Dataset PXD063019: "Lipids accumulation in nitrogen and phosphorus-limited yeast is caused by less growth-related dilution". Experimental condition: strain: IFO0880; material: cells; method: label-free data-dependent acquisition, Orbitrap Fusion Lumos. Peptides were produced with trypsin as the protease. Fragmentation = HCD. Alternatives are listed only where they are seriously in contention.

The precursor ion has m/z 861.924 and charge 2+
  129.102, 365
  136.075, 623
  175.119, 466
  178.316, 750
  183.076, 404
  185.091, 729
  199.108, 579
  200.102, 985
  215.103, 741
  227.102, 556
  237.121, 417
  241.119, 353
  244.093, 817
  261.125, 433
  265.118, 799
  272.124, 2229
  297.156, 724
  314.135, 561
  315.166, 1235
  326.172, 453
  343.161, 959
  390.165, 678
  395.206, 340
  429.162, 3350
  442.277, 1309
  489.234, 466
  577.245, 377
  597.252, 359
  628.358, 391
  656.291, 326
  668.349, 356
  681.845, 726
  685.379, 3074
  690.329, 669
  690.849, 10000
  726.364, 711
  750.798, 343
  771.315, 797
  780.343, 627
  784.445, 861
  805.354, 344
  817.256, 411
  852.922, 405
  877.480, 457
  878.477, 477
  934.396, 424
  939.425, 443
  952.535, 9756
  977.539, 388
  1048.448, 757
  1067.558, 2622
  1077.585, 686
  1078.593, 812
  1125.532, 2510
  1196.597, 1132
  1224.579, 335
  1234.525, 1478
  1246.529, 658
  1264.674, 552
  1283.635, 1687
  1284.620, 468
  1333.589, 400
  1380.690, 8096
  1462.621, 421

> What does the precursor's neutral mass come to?
1721.833 Da, where the mass equals 2 times (m/z − 1.00728).

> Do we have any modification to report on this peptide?
The answer is no.

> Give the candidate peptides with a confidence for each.
VDGAPSEDPAVGWGPIR
Confidence: 0.99
Competing matches: none in contention

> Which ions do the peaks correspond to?
y1 = 175.119 | int. PS = 185.091 | b2 = 215.103 | int. DGA = 244.093 | b3 = 272.124 | int. PSE = 314.135 | a4 = 315.166 | b4 = 343.161 | int. PSED = 429.162 | y4 = 442.277 | int. PSEDPA = 597.252 | y5 = 628.358 | b7 = 656.291 | y6-NH3 = 668.349 | y13-H2O++ = 681.845 | y6 = 685.379 | y13++ = 690.849 | y14++ = 726.364 | b8 = 771.315 | y7 = 784.445 | precursor-H2O++ = 852.922 | y9 = 952.535 | y10 = 1067.558 | y11 = 1196.597 | y12 = 1283.635 | y13 = 1380.690

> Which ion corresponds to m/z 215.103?
m/z 215.103 is due to b2, that is, the first 2 residues (VD), charge 1+.